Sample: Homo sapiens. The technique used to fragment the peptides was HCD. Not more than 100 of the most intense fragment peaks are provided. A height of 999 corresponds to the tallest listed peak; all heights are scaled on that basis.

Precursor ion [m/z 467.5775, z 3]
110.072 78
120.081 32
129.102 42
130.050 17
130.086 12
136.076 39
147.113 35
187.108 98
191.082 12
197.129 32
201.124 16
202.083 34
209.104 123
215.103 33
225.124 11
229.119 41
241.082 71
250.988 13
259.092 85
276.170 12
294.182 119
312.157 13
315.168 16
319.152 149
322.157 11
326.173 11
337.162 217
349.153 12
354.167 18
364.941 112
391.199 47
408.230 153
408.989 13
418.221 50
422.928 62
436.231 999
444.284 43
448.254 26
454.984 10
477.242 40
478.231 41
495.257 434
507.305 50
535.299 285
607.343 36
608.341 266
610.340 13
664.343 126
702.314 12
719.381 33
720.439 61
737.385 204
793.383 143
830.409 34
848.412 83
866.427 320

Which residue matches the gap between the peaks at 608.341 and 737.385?
A gap of 129.044 fits glutamate (E), residue mass 129.043.

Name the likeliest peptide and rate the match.
HAQVVEELSNFK
Match probability: 99%

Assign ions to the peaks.
147.113 (y1 +K); 294.182 (y2 +F); 495.257 (y4 +SN); 608.341 (y5 +L); 737.385 (y6 +E); 866.427 (y7 +E); 209.104 (b2 +HA); 337.162 (b3 +Q); 436.231 (b4 +V); 535.299 (b5 +V); 664.343 (b6 +E); 793.383 (b7 +E); 129.102 (y1-H2O); 130.086 (y1-NH3); 276.170 (y2-H2O); 391.199 (y3-NH3); 477.242 (y4-H2O); 478.231 (y4-NH3); 848.412 (y7-H2O); 319.152 (b3-H2O); 418.221 (b4-H2O); 507.305 (a5); 201.124 (internal-LS); 202.083 (internal-SN); 229.119 (internal-VE); 241.082 (internal-EE-H2O); 259.092 (internal-EE); 315.168 (internal-LSN); 349.153 (internal-SNF); 110.072 (imm. H); 120.081 (imm. F)

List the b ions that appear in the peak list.
b2, b3, b4, b5, b6 and b7.